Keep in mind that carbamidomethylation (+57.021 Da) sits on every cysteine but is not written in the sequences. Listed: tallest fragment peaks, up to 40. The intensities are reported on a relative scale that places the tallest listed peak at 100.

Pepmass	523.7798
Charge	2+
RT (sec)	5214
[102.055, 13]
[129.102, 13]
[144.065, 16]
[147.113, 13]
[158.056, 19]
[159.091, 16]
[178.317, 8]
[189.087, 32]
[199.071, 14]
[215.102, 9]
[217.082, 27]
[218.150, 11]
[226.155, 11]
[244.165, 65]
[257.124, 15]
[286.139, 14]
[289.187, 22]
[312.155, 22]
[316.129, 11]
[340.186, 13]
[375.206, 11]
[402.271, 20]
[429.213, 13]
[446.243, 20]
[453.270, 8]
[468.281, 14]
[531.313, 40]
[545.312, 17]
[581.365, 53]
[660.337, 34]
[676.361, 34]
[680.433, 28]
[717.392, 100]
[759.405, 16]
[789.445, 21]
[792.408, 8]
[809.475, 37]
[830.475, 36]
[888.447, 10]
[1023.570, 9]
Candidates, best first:
  DTLWEIAAK: 99%
Mods: none
Monoisotopic mass: 1045.5444 Da
Mass error: +0.6 ppm
Matched intensity: 44%
Backbone bonds with an ion: 7 of 8
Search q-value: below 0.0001
Precursor neutral mass: 1045.545 Da
Identified fragments: 102.055 = immonium E, 129.102 = y1-H2O, 147.113 = y1, 159.091 = immonium W, 189.087 = a2, 199.071 = b2-H2O, 217.082 = b2, 218.150 = y2, 289.187 = y3, 312.155 = b3-H2O, 402.271 = y4, 429.213 = int(LWE), 531.313 = y5, 717.392 = y6, 830.475 = y7
Probable co-eluting peptide: KPLEIVEVDVAMPK/3 at m/z 523.30, with 226.155 = b2, 244.165 = y2, 375.206 = y3, 446.243 = y4, 468.281 = b4, 545.312 = y5, 581.365 = b5, 660.337 = y6, 680.433 = b6, 759.405 = y7, 809.475 = b7, 888.447 = y8, 1023.570 = b9

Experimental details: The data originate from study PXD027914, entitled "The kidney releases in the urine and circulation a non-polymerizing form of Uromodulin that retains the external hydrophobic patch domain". The protease used was trypsin. Spectra were acquired by HCD fragmentation.